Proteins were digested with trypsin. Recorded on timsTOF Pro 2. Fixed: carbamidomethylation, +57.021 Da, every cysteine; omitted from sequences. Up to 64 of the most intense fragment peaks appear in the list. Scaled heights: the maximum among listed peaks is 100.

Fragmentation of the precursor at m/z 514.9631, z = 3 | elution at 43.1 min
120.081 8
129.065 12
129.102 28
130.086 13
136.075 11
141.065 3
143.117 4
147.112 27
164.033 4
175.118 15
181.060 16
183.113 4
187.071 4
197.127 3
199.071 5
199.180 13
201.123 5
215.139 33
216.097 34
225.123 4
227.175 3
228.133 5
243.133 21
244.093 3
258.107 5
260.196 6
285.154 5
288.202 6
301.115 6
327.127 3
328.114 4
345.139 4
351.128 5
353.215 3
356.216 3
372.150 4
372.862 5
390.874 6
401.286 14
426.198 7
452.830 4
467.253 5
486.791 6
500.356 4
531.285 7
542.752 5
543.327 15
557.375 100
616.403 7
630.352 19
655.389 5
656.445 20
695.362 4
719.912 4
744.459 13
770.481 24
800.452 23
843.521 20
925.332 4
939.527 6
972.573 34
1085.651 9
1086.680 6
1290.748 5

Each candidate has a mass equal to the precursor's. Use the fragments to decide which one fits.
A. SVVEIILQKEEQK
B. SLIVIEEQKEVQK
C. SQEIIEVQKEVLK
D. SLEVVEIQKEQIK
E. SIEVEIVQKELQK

The peptide is SQEIIEVQKEVLK (C).

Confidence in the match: high
Peak annotations: y1-H2O (129.10) | y1-NH3 (130.09) | y1 (147.11) | b2-NH3 (199.07) | b2 (216.10) | y2 (260.20) | b3-H2O (327.13) | b3-NH3 (328.11) | b3 (345.14) | internal-EII (356.22) | y8²⁺ (486.79) | y9²⁺ (543.33) | y5 (616.40) | y11-H2O²⁺ (655.39) | y12-NH3²⁺ (719.91) | y6 (744.46) | y7 (843.52) | y8 (972.57) | y9 (1085.65)